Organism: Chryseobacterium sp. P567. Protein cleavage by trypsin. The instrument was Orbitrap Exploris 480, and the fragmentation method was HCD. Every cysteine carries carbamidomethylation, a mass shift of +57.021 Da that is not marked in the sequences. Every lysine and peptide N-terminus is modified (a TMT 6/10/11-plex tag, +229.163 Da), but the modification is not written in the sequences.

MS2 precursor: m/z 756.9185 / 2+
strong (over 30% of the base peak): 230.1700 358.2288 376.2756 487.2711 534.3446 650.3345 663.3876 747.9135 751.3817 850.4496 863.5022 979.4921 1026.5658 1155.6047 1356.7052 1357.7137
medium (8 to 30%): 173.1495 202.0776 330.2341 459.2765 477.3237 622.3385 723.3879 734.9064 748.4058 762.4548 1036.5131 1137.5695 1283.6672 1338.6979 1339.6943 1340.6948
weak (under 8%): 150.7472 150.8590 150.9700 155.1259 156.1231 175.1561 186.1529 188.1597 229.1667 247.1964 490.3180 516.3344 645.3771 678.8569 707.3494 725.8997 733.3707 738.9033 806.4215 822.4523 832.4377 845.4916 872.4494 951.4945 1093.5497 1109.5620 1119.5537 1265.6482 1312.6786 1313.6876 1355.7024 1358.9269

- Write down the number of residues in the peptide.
  It contains 9 residues.

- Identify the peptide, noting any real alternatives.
  QEYTVEGTK
Match confidence: 99%

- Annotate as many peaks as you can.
  230.1700: cleaved tag | 534.3446: y3 | 487.2711: b2 | 663.3876: y4 | 358.2288: b1 | 1155.6047: y8 | 979.4921: b6 | 863.5022: y6 | 751.3817: b4 | 1026.5658: y7 | 747.9135: parent-H2O(2+) | 650.3345: b3 | 376.2756: y1 | 850.4496: b5 | 748.4058: parent-NH3(2+) | 762.4548: y5 | 330.2341: a1 | 1137.5695: b8 | 459.2765: a2 | 1036.5131: b7 | 477.3237: y2 | 622.3385: a3 | 723.3879: a4 | 733.3707: b4-H2O | 832.4377: b5-H2O | 822.4523: a5 | 645.3771: y4-H2O | 951.4945: a6 | 1109.5620: a8 | 845.4916: y6-H2O | 1119.5537: b8-H2O | 516.3344: y3-H2O

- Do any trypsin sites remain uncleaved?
  It has none.

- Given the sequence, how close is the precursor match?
  With a calculated m/z of 756.9191, the error comes to -0.8 ppm.

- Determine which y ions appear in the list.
  y1, y2, y3, y4, y5, y6, y7 and y8.